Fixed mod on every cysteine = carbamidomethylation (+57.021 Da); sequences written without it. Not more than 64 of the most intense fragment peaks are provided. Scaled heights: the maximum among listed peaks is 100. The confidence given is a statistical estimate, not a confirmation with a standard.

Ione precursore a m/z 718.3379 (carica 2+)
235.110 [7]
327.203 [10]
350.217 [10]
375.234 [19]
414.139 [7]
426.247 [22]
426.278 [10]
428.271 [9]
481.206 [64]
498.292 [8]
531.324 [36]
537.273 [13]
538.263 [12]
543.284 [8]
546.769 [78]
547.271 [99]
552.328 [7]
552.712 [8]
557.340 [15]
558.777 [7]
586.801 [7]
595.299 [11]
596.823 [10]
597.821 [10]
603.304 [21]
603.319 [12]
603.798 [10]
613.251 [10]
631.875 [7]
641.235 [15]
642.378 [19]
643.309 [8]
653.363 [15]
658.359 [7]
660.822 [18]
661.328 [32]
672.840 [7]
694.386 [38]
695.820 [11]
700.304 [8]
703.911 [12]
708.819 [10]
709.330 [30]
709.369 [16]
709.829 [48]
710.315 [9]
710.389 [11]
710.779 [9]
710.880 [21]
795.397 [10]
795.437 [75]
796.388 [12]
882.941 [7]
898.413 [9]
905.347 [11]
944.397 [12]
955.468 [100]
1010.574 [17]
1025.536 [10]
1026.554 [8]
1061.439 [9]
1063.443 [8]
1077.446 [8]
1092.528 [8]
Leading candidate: S(fo)DLHCTYGVISR (more likely than not, 75%); (fo)-SDLHCTYGVISR (less likely, 15%)
Positional isomers that this scan does not fully resolve.
Fragment assignments (first sequence): 375.234 [y(3)]; 531.324 [y(5)]; 694.386 [y(6)]; 795.437 [y(7)]; 955.468 [y(8)]; 1092.528 [y(9)]; 546.769 [y(9) 2+]; 603.304 [y(10) 2+]; 660.822 [y(11) 2+]; 481.206 [b(4)]; 641.235 [b(5)]; 905.347 [b(7)]; 1061.439 [b(9)]; 709.330 [precursor-H2O 2+]; 709.829 [precursor-NH3 2+]; 547.271 [y(9) 2+ iso1]

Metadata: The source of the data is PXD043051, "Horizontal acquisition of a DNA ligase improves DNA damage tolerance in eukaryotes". The biological source of the sample is Adineta vaga. Sample details: material: whole animal soluble protein extract. Digestion protease: trypsin. MS used: timsTOF Pro.